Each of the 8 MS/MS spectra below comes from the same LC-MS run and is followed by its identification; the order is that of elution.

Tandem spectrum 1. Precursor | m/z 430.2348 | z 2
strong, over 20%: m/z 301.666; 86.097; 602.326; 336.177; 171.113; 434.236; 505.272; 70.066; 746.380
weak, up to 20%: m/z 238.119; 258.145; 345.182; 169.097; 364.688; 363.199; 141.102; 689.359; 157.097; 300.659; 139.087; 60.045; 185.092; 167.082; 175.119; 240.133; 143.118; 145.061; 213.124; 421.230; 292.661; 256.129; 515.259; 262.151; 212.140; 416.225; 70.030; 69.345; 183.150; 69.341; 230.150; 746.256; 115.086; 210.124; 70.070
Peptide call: LGSPAATSR
P(correct): 99%
Share of listed intensity explained: 94%
Protein: Serine hydroxymethyltransferase (glyA, A0A3G8M4P7)
Location: 366-374
Peak annotations: 175.119 y1 +R; 262.151 y2 +S; 363.199 y3 +T; 434.236 y4 +A; 505.272 y5 +A; 602.326 y6 +P; 301.666 y6^2; 689.359 y7 +S; 345.182 y7^2; 746.380 y8 +G; 171.113 b2 +LG; 258.145 b3 +S; 416.225 y4-18; 292.661 y6-18^2; 336.177 y7-18^2; 364.688 y8-18^2; 240.133 b3-18; 143.118 a2; 230.150 a3; 421.230 precursor-18^2; 141.102 internal-PA-28; 145.061 internal-GS; 157.097 internal-SP-28; 167.082 internal-SP-18; 169.097 internal-PA; 185.092 internal-SP; 238.119 internal-SPA-18; 256.129 internal-SPA; 60.045 immonium S; 70.066 immonium P; 86.097 immonium L/I

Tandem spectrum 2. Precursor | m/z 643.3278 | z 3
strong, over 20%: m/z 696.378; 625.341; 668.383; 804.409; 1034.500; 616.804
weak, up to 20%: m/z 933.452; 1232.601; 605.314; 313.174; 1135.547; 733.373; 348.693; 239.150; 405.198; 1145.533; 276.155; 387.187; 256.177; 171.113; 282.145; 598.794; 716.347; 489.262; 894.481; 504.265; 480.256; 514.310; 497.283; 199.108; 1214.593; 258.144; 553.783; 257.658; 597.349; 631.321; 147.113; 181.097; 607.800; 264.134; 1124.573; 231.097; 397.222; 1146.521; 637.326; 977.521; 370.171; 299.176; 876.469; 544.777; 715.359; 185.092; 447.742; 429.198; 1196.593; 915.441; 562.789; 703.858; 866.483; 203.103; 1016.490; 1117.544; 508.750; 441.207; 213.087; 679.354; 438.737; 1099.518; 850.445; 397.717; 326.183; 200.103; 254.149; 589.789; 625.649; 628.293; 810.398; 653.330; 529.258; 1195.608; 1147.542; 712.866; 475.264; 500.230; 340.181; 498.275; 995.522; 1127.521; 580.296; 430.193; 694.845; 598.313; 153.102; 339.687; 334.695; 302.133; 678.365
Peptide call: VRPSGQAPTTEAQTVEEK
P(correct): 99%
Share of listed intensity explained: 87%
Peak annotations: 147.113 y1 +K; 276.155 y2 +E; 405.198 y3 +E; 203.103 y3^2; 504.265 y4 +V; 605.314 y5 +T; 733.373 y6 +Q; 804.409 y7 +A; 933.452 y8 +E; 1034.500 y9 +T; 1135.547 y10 +T; 1232.601 y11 +P; 616.804 y11^2; 716.347 y13^2 +QA; 256.177 b2 +VR; 497.283 b5 +PSG; 625.341 b6 +Q; 313.174 b6^2; 696.378 b7 +A; 348.693 b7^2; 397.222 b8^2 +P; 894.481 b9 +T; 447.742 b9^2; 995.522 b10 +T; 1124.573 b11 +E; 562.789 b11^2; 1195.608 b12 +A; 712.866 b14^2 +QT; 258.144 y2-18; 387.187 y3-18; 715.359 y6-18; 915.441 y8-18; 1016.490 y9-18; 508.750 y9-18^2; 1117.544 y10-18; 1214.593 y11-18; 607.800 y11-18^2; 239.150 b2-17; 480.256 b5-17; 678.365 b7-18; 679.354 b7-17; 339.687 b7-18^2; 340.181 b7-17^2; 876.469 b9-18; 438.737 b9-18^2; 977.521 b10-18; 489.262 b10-18^2; 553.783 b11-18^2; 589.789 b12-17^2; 653.330 b13-18^2; 703.858 b14-18^2; 597.349 a6; 668.383 a7; 866.483 a9; 637.326 precursor-18^3; 171.113 internal-PT-28; 181.097 internal-PT-18; 185.092 internal-PS; 199.108 internal-PT; 200.103 internal-QA; 213.087 internal-TE-18; 231.097 internal-TE; 302.133 internal-TEA; 370.171 internal-PSGQ; 429.198 internal-PTTE; 430.193 internal-TEAQ; 441.207 internal-PSGQA; 628.293 internal-PTTEAQ

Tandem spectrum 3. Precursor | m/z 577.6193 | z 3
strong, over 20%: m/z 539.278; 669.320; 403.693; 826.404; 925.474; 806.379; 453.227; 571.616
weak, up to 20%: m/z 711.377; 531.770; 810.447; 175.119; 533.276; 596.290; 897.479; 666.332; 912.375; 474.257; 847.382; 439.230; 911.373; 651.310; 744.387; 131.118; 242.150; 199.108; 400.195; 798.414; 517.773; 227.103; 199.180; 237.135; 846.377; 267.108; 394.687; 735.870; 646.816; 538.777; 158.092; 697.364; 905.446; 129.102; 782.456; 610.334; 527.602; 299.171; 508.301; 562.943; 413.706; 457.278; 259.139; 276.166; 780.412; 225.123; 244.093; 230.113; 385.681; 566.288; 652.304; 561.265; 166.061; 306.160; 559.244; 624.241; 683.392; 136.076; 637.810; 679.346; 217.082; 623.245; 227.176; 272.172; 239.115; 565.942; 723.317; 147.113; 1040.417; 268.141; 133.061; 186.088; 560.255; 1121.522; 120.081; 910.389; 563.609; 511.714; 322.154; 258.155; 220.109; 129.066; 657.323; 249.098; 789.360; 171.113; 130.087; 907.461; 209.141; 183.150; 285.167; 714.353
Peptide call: DQRPLSEVHETYTR
P(correct): 99%
Share of listed intensity explained: 72%
Peak annotations: 175.119 y1 +R; 276.166 y2 +T; 439.230 y3 +Y; 669.320 y5 +ET; 806.379 y6 +H; 403.693 y6^2; 905.446 y7 +V; 453.227 y7^2; 1121.522 y9 +SE; 561.265 y9^2; 666.332 y11^2 +PL; 744.387 y12^2 +R; 539.278 y13^3 +Q; 244.093 b2 +DQ; 400.195 b3 +R; 610.334 b5 +PL; 697.364 b6 +S; 826.404 b7 +E; 413.706 b7^2; 925.474 b8 +V; 531.770 b9^2 +H; 596.290 b10^2 +E; 646.816 b11^2 +T; 158.092 y1-17; 258.155 y2-18; 259.139 y2-17; 651.310 y5-18; 789.360 y6-17; 394.687 y6-18^2; 657.323 y11-18^2; 735.870 y12-17^2; 679.346 b6-18; 907.461 b8-18; 637.810 b11-18^2; 798.414 a7; 897.479 a8; 571.616 precursor-18^3; 209.141 internal-VH-28; 217.082 internal-SE; 237.135 internal-VH; 239.115 internal-HE-28; 249.098 internal-HE-18; 267.108 internal-HE; 285.167 internal-QR; 136.076 immonium Y

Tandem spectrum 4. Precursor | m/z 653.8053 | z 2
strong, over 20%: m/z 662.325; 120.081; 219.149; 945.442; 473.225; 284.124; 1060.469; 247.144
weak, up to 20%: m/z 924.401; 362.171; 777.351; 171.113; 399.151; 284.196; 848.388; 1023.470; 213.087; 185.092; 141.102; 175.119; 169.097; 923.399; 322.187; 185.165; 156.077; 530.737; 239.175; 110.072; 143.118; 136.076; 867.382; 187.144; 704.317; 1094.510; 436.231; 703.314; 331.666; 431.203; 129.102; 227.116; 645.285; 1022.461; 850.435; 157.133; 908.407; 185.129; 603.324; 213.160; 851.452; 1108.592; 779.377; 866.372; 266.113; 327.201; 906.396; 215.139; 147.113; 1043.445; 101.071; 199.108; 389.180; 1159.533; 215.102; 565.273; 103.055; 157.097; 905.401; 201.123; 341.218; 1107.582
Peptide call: FVDPADPENFR
P(correct): 99%
Share of listed intensity explained: 75%
Peak annotations: 175.119 y1 +R; 322.187 y2 +F; 436.231 y3 +N; 565.273 y4 +E; 662.325 y5 +P; 331.666 y5^2; 777.351 y6 +D; 389.180 y6^2; 848.388 y7 +A; 945.442 y8 +P; 473.225 y8^2; 1060.469 y9 +D; 530.737 y9^2; 1159.533 y10 +V; 247.144 b2 +FV; 362.171 b3 +D; 645.285 b6 +PAD; 1043.445 y9-17; 219.149 a2; 141.102 internal-PA-28; 169.097 internal-PA; 185.092 internal-DP-28; 213.087 internal-DP; 215.102 internal-VD; 284.124 internal-DPA; 399.151 internal-DPAD; 120.081 immonium F

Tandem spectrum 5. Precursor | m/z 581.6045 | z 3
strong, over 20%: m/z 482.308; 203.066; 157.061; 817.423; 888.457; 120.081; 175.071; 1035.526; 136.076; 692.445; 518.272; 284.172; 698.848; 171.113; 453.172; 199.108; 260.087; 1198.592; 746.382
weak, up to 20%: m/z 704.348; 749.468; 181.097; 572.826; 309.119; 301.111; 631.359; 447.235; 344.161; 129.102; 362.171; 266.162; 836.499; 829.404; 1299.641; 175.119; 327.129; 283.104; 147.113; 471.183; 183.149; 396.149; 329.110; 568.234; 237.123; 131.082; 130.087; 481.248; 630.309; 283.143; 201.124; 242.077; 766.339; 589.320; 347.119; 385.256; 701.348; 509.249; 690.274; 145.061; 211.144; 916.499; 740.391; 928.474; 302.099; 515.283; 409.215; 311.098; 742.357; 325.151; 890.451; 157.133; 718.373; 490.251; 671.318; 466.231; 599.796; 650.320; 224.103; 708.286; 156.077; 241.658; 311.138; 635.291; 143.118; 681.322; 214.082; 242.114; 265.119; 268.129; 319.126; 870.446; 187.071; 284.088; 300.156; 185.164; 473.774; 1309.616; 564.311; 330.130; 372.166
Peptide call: SDGSPTYFAADIAYHK
P(correct): 99%
Share of listed intensity explained: 57%
Peak annotations: 147.113 y1 +K; 284.172 y2 +H; 447.235 y3 +Y; 518.272 y4 +A; 631.359 y5 +I; 746.382 y6 +D; 817.423 y7 +A; 409.215 y7^2; 888.457 y8 +A; 1035.526 y9 +F; 1198.592 y10 +Y; 599.796 y10^2; 1299.641 y11 +T; 650.320 y11^2; 698.848 y12^2 +P; 742.357 y13^2 +S; 203.066 b2 +SD; 260.087 b3 +G; 347.119 b4 +S; 708.286 b7 +PTY; 129.102 y1-18; 130.087 y1-17; 266.162 y2-18; 870.446 y8-18; 242.077 b3-18; 329.110 b4-18; 690.274 b7-18; 175.071 a2; 319.126 a4; 145.061 internal-GS; 171.113 internal-PT-28; 181.097 internal-PT-18; 187.071 internal-AD; 199.108 internal-PT; 224.103 internal-GSP-18; 237.123 internal-TY-28; 242.114 internal-GSP; 265.119 internal-TY; 283.143 internal-YF-28; 300.156 internal-ADI; 311.138 internal-YF; 344.161 internal-PTY-18; 362.171 internal-PTY; 372.166 internal-AYH; 120.081 immonium F; 136.076 immonium Y

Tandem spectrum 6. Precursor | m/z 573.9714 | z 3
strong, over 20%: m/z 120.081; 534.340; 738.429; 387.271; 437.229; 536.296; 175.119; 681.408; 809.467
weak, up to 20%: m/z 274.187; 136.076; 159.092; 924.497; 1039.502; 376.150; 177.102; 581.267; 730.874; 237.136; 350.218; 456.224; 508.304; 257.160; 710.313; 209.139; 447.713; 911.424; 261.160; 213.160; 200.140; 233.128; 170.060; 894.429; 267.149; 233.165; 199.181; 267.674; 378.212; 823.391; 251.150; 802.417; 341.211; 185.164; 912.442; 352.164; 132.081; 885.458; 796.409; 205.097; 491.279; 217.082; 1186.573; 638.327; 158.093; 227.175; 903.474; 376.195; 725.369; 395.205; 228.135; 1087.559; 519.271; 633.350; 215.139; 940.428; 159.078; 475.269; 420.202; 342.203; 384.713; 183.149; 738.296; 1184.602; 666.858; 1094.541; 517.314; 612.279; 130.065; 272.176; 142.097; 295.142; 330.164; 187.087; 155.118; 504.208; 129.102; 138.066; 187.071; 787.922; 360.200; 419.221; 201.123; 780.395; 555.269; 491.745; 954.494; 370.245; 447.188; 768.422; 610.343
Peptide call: WLHVPYDAGFFLVR
P(correct): 99%
Share of listed intensity explained: 79%
Peak annotations: 175.119 y1 +R; 274.187 y2 +V; 387.271 y3 +L; 534.340 y4 +F; 267.674 y4^2; 681.408 y5 +F; 341.211 y5^2; 738.429 y6 +G; 809.467 y7 +A; 924.497 y8 +D; 1087.559 y9 +Y; 1184.602 y10 +P; 437.229 b3 +WLH; 536.296 b4 +V; 633.350 b5 +P; 796.409 b6 +Y; 456.224 b7^2 +D; 491.745 b8^2 +A; 1039.502 b9 +G; 1186.573 b10 +F; 158.093 y1-17; 257.160 y2-17; 370.245 y3-17; 517.314 y4-17; 419.221 b3-18; 272.176 a2; 508.304 a4; 768.422 a6; 159.078 internal-DA-28; 177.102 internal-GF-28; 185.164 internal-LV-28; 187.071 internal-DA; 205.097 internal-GF; 209.139 internal-HV-28; 213.160 internal-LV; 233.165 internal-FL-28; 237.136 internal-HV; 251.150 internal-LH; 261.160 internal-FL; 267.149 internal-FF-28; 295.142 internal-FF; 350.218 internal-LHV; 352.164 internal-GFF; 376.150 internal-PYD; 447.188 internal-PYDA; 504.208 internal-PYDAG; 120.081 immonium F; 136.076 immonium Y; 159.092 immonium W
Likely also present: NILTSVSIALEGEGYR, charge 3, m/z 574.64; its peaks: 228.135 b2; 395.205 y3; 581.267 y5; 710.313 y6; 823.391 y7; 894.429 y8; 1094.541 y10

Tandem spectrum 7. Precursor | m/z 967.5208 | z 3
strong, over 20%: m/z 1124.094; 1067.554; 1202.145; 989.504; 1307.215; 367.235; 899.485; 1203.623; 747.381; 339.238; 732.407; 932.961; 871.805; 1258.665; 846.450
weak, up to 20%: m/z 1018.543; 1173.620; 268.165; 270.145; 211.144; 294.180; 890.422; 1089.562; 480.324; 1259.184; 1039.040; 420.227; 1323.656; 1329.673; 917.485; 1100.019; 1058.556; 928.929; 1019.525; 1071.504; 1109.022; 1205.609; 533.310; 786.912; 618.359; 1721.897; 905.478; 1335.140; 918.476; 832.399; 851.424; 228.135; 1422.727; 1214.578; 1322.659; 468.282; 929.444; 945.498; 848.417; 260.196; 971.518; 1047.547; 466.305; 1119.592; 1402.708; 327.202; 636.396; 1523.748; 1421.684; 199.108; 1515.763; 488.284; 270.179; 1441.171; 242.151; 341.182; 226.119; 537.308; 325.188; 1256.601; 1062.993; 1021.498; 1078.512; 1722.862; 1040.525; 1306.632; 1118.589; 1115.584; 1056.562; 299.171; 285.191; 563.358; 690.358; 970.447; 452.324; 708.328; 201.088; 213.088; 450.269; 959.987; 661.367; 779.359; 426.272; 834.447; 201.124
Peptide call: VSTPLGVIGVIYESRPNVTADAGALC[Carbamidomethyl]LK
P(correct): 99%
Share of listed intensity explained: 58%
Protein: Gamma-glutamyl phosphate reductase (proA, A0ABX6EKN1)
Location: 128-155
Peak annotations: 260.196 y2 +LK; 420.227 y3 +C[Carbamidomethyl]; 533.310 y4 +L; 661.367 y6 +GA; 732.407 y7 +A; 918.476 y9 +AD; 1019.525 y10 +T; 1118.589 y11 +V; 1329.673 y13 +PN; 786.912 y15^2 +SR; 851.424 y16^2 +E; 932.961 y17^2 +Y; 989.504 y18^2 +I; 1039.040 y19^2 +V; 1067.554 y20^2 +G; 1124.094 y21^2 +I; 1173.620 y22^2 +V; 1202.145 y23^2 +G; 1258.665 y24^2 +L; 1307.215 y25^2 +P; 871.805 y25^3; 1058.556 y20-18^2; 1115.584 y21-17^2; 270.145 b3-18; 537.308 b6-18; 1018.543 b20-18^2; 199.108 internal-TP; 201.124 internal-VT; 211.144 internal-PL; 242.151 internal-GAL; 268.165 internal-PLG; 270.179 internal-LGV; 327.202 internal-GVIG; 367.235 internal-PLGV; 1119.592 y11+i

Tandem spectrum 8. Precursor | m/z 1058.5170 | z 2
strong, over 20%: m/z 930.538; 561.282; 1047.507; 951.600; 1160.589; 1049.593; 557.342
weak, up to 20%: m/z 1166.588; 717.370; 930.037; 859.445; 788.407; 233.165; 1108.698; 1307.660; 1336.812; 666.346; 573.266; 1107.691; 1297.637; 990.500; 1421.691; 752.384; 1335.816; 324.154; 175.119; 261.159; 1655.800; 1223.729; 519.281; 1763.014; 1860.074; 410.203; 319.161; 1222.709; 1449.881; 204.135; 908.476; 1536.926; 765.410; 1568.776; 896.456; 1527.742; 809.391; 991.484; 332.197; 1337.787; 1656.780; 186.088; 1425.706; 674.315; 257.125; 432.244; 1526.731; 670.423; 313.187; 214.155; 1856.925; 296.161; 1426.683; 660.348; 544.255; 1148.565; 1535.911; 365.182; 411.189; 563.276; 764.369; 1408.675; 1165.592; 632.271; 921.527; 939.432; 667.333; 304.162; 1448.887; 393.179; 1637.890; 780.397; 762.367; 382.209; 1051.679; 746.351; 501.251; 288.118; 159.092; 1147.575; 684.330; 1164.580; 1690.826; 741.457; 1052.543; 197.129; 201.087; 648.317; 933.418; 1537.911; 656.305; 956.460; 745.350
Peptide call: FIAESFNFLGMAAGVPSAMR
P(correct): 99%
Share of listed intensity explained: 31%
Protein: triacylglycerol lipase (EHO51_06670, A0A3G8M387)
Location: 168-187
Peak annotations: 175.119 y1 +R; 561.282 y5; 660.348 y6 +V; 717.370 y7 +G; 788.407 y8 +A; 859.445 y9 +A; 1047.507 y11 +GM; 1160.589 y12 +L; 1307.660 y13 +F; 1421.691 y14 +N; 1568.776 y15 +F; 1655.800 y16 +S; 261.159 b2 +FI; 332.197 b3 +A; 809.391 b7; 956.460 b8 +F; 544.255 y5-17; 939.432 b8-17; 233.165 a2; 288.118 internal-AES
Likely also present: QLANYTQMGGGVMVFSLDGK, charge 2, m/z 1058.52; its peaks: 204.135 y2; 313.187 b3; 319.161 y3; 432.244 y4; 519.281 y5; 666.346 y6; 765.410 y7; 896.456 y8; 1052.543 y10; 1166.588 y12; 1526.731 y15

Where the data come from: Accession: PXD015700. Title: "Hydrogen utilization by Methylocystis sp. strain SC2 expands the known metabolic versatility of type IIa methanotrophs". Source species: Methylocystis hydrogenophila. Recorded for this sample: strain: SC2; material: cells. Digestion of the proteins employed trypsin. The mass spectrometer used for acquisition was Q Exactive.